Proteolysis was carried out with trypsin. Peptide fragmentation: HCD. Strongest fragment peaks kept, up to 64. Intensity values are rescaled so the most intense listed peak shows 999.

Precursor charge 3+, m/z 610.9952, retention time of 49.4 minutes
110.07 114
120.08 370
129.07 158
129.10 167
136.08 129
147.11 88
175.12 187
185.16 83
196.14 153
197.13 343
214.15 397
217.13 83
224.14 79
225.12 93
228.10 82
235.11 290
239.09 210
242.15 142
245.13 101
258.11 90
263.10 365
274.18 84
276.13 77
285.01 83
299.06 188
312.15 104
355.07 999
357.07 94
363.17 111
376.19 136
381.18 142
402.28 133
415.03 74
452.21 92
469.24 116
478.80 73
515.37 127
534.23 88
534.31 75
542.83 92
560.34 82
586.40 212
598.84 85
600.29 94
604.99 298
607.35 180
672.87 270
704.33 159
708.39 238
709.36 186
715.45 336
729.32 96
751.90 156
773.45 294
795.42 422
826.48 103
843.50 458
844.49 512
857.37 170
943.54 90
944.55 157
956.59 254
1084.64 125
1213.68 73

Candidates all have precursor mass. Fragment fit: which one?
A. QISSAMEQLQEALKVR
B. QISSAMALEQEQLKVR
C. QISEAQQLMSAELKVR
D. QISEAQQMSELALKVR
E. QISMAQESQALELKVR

The answer is A.

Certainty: 0.99
Labelled peaks: 175.12 [y1]; 214.15 [a2]; 224.14 [b2-H2O]; 225.12 [b2-NH3]; 242.15 [b2]; 258.11 [int. EQ]; 274.18 [y2]; 312.15 [b3-NH3]; 402.28 [y3]; 469.24 [b5-H2O]; 478.80 [y8++]; 515.37 [y4]; 534.31 [y9-NH3++]; 542.83 [y9++]; 586.40 [y5]; 598.84 [y10-NH3++]; 600.29 [b6-H2O]; 604.99 [prec-H2O+++]; 607.35 [y10++]; 672.87 [y11++]; 708.39 [y12++]; 715.45 [y6]; 729.32 [b7-H2O]; 751.90 [y13++]; 795.42 [y14++]; 826.48 [y7-NH3]; 843.50 [y7]; 956.59 [y8]; 1084.64 [y9]; 1213.68 [y10]